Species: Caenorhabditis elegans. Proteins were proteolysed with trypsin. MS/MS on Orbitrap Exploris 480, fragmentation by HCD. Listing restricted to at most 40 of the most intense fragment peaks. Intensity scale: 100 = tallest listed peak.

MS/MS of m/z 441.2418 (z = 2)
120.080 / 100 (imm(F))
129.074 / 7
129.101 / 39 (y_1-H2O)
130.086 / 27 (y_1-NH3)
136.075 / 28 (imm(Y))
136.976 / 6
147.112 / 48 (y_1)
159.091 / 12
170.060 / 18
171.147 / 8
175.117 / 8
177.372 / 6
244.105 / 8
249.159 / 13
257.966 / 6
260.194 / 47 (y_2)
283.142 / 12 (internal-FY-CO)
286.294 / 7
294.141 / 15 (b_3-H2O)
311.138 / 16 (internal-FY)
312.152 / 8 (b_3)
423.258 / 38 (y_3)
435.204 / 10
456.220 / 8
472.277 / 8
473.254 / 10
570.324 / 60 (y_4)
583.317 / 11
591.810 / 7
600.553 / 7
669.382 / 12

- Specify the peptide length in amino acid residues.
  Residue count: 7.

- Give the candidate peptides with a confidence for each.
  [Gln->pyro-Glu]-QTVFYLK
ID confidence: strong, 95%

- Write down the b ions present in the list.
  b3.